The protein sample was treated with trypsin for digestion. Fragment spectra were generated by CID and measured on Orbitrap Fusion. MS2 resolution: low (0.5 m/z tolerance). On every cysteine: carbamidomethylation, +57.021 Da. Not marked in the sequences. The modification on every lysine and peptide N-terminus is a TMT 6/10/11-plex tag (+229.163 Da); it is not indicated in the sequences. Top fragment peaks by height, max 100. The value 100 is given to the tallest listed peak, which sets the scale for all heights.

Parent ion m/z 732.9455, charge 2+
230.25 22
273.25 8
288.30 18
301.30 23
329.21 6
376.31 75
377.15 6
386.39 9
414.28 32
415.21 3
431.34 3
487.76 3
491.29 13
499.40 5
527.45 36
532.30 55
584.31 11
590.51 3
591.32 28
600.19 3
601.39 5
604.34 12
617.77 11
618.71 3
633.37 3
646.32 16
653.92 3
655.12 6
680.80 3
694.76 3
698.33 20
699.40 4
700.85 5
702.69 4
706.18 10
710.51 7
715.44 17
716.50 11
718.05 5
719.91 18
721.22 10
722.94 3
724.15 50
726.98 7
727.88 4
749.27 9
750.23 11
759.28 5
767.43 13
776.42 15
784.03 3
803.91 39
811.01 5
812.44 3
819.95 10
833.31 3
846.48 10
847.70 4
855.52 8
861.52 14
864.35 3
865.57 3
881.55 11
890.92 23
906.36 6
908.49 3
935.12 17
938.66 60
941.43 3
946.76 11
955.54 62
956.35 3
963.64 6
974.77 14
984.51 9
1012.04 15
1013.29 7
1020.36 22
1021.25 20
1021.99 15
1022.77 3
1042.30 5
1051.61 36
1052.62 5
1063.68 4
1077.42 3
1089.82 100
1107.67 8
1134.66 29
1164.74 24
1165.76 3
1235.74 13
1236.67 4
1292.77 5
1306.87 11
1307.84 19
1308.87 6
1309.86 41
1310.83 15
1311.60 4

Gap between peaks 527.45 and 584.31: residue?
Delta = 56.86; match: glycine (G) (residue mass 57.02).

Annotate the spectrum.
- 273.25: a1
- 301.30: b1
- 376.31: y1
- 377.15: y1 iso1
- 386.39: a2
- 414.28: b2
- 415.21: b2 iso1
- 491.29: y2
- 499.40: a3
- 527.45: b3
- 584.31: b4
- 604.34: y3
- 724.15: p-H2O(2+)
- 767.43: y4
- 861.52: b6
- 881.55: y5
- 938.66: y6
- 974.77: b7
- 1051.61: y7
- 1052.62: y7 iso1
- 1089.82: b8
- 1164.74: y8
- 1165.76: y8 iso1

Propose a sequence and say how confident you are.
1) ALLGNYLDK, 0.99

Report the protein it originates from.
Uncharacterized protein (PAPYR_5081, A0ABQ8UQP4), residues 28 to 36.

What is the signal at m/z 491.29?
m/z 491.29 is identified as y2, representing the last 2 residues (DK), charge 1+.

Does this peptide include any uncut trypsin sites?
Zero missed sites.

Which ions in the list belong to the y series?
y1, y2, y3, y4, y5, y6, y7 and y8.